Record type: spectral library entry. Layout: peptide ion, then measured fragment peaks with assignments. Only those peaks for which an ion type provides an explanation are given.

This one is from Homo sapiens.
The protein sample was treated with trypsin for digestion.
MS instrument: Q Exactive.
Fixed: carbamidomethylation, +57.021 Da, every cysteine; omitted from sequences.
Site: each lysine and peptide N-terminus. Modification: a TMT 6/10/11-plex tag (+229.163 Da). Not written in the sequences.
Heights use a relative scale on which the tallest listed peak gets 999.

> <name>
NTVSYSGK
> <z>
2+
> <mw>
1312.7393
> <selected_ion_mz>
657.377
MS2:
136.076 = 68 (imm. Y)
230.170 = 999 (cleaved tag)
316.218 = 130 (a1)
344.213 = 333 (b1)
376.275 = 192 (y1)
417.266 = 207 (a2)
433.298 = 123 (y2)
445.260 = 510 (b2)
516.334 = 93 (a3)
520.329 = 142 (y3)
544.329 = 181 (b3)
683.391 = 179 (y4)
770.423 = 270 (y5)
869.497 = 70 (y6)
END
Assignment confidence: almost certain

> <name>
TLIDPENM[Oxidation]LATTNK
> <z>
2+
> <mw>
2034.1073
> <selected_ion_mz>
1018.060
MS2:
230.170 = 792 (cleaved tag)
303.222 = 72 (a1)
331.218 = 240 (b1)
376.276 = 999 (y1)
444.302 = 235 (b2)
490.318 = 86 (y2)
557.387 = 67 (b3)
591.365 = 108 (y3)
672.414 = 553 (b4)
END
Assignment confidence: almost certain

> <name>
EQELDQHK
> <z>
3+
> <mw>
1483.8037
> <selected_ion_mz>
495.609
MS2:
101.071 = 78 (imm. Q)
102.055 = 85 (imm. E)
110.071 = 512 (imm. H)
230.170 = 584 (cleaved tag)
331.217 = 75 (a1)
359.212 = 247 (b1)
376.275 = 999 (y1)
459.275 = 76 (a2)
487.271 = 407 (b2)
513.334 = 689 (y2)
588.319 = 222 (a3)
599.287 = 41 (b3-NH3)
616.313 = 655 (b3)
623.382 = 188 (y3-H2O)
624.365 = 170 (y3-NH3)
641.393 = 52 (y3)
701.404 = 37 (a4)
729.396 = 161 (b4)
756.421 = 71 (y4)
844.424 = 649 (b5)
944.486 = 47 (a6)
972.480 = 115 (b6)
END
Assignment confidence: almost certain

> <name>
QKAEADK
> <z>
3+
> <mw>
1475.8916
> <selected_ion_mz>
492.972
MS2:
230.170 = 999 (cleaved tag)
330.234 = 56 (a1)
358.233 = 150 (b1)
376.276 = 423 (y1)
393.767 = 43 (b3++)
458.289 = 140 (b4++)
491.306 = 36 (y2)
562.340 = 119 (y3)
762.424 = 64 (y5)
1101.628 = 243 (b6)
1119.659 = 232 (y6)
END
Assignment confidence: almost certain